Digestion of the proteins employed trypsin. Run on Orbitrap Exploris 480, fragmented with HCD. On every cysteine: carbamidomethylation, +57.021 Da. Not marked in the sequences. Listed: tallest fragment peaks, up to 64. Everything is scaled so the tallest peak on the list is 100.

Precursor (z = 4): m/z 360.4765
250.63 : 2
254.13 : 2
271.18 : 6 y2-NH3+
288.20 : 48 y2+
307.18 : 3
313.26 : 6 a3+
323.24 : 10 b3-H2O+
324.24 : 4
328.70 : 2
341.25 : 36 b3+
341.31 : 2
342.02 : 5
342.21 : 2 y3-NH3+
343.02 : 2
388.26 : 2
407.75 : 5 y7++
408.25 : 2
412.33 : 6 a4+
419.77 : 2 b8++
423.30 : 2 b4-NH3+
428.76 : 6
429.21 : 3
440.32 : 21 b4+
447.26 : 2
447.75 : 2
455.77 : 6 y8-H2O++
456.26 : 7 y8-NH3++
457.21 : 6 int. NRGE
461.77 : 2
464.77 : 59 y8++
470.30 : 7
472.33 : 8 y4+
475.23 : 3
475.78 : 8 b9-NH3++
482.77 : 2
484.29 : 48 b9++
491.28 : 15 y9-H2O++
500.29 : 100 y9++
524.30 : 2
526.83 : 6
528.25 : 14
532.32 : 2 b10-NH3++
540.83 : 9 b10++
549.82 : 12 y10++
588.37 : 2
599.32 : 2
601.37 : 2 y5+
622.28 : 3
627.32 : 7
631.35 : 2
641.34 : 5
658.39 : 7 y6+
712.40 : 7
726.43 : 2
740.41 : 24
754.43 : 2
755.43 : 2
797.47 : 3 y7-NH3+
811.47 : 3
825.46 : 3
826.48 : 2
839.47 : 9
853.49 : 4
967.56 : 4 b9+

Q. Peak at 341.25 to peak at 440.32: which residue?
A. The match is valine (V): gap 99.07, residue mass 99.07.

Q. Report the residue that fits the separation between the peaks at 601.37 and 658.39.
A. Between the peaks lies a gap of 57.02, matching glycine (G), for which the residue mass is 57.02.

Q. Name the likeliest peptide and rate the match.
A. KVLVANRGEIAIR
Certainty: secure, 99%